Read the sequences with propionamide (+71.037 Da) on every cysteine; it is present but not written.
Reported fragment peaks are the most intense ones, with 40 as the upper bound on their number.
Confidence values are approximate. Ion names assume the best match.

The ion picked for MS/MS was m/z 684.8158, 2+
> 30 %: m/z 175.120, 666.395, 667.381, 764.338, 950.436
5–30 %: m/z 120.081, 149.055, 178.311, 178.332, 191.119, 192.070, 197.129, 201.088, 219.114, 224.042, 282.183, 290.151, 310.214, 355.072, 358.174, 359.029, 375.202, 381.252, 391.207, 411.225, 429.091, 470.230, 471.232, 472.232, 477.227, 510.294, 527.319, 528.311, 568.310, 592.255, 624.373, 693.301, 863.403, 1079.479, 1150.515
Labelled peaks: 175.120 is y1 | 477.227 is y3 | 592.255 is y4 | 693.301 is y5 | 764.338 is y6 | 863.403 is y7 | 950.436 is y8 | 1079.479 is y9 | 1150.515 is y10 | 219.114 is b2 | 290.151 is b3 | 191.119 is a2 | 201.088 is internal AE | 120.081 is imm. F
Leading candidate: FAAESVATDCQR
Reliability: 0.99
Formula: C56H89N17O21S
Theoretical neutral mass: 1367.6140 Da
Error: +2.3 ppm
Explained intensity: 46%
Precursor neutral mass: 1367.617 Da
Specificity: one end was not made by the enzyme

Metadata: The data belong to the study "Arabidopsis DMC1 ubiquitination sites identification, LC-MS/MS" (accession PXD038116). Sample conditions: organism: Arabidopsis thaliana; material: recombinant DMC1 protein purified from Escherichia coli; treatment: in vitro ubiquitination assay. Proteolytic enzyme: trypsin. Acquisition instrument: Orbitrap Fusion Lumos.